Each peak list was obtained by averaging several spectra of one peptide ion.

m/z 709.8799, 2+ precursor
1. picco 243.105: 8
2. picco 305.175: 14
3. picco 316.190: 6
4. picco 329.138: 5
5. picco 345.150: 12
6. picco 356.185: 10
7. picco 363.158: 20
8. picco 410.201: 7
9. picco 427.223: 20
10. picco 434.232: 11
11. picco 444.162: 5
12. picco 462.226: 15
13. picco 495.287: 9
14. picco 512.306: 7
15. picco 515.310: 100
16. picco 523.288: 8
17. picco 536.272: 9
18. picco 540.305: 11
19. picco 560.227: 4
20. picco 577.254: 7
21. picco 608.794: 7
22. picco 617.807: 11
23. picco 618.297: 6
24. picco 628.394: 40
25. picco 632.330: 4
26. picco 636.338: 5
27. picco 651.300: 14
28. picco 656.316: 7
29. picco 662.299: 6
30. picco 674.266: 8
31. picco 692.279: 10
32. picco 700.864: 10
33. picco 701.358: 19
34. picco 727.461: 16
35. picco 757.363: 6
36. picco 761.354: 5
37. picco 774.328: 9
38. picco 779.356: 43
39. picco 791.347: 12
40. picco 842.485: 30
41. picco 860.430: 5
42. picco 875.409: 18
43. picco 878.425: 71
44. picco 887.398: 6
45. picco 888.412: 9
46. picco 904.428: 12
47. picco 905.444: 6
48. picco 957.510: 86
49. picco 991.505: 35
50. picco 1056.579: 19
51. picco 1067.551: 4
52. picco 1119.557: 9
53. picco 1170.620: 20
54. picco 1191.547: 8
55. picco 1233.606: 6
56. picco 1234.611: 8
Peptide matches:
1. FTNVDDVIPISAK, 99%
Modifications: none | Formula: C64H103N15O21 | Calculated monoisotopic mass: 1417.7453 Da | Intensity explained: 56% | Backbone bonds with an ion: 9 of 12 | Taxon: Zea mays
Fragment annotation: y3 (305.18), internal NVD (329.14), b3-H2O (345.15), b3 (363.16), a4 (434.23), internal NVDD (444.16), b4 (462.23), y5 (515.31), b5-NH3 (560.23), b5 (577.25), y6 (628.39), y12++ (636.34), b6-H2O (674.27), b6 (692.28), prec-H2O++ (700.86), prec-NH3++ (701.36), y7 (727.46), b7 (791.35), y8 (842.49), b8-NH3 (887.40), b8 (904.43), b8 isotope (905.44), y9 (957.51), y10 (1056.58), y11 (1170.62)

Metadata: Sample from Zea mays. MS/MS fragmentation: CID.